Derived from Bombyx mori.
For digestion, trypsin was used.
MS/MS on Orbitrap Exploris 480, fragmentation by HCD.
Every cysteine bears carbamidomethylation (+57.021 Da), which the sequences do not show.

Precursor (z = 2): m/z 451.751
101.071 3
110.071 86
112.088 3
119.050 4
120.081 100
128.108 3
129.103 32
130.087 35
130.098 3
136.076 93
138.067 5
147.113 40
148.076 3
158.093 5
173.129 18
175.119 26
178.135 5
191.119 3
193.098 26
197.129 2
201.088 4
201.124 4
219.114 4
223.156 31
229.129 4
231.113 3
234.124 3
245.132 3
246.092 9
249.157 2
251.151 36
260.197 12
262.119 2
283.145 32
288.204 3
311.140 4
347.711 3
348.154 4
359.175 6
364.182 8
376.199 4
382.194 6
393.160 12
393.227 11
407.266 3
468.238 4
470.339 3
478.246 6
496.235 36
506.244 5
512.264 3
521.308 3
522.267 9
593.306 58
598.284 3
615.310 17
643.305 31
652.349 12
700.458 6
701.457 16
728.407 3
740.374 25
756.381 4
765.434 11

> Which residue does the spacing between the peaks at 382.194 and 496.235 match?
The observed gap, 114.041, agrees with the residue mass of asparagine (N), 114.043.

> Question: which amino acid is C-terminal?
Lysine, i.e. K.

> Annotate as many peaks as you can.
* 110.071 = imm(H)
* 120.081 = imm(F)
* 129.103 = y1-H2O
* 130.087 = y1-NH3
* 147.113 = y1
* 223.156 = a2
* 234.124 = int NF-CO
* 245.132 = int LM
* 246.092 = int MN
* 251.151 = b2
* 260.197 = y2
* 262.119 = int NF
* 359.175 = int LMN
* 364.182 = b3-H2O
* 382.194 = b3
* 393.160 = int MNF
* 407.266 = y3
* 468.238 = a4
* 496.235 = b4
* 506.244 = int LMNF
* 521.308 = y4
* 615.310 = a5
* 643.305 = b5
* 652.349 = y5
* 756.381 = b6
* 765.434 = y6

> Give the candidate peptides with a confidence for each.
* HLMNFLK [high]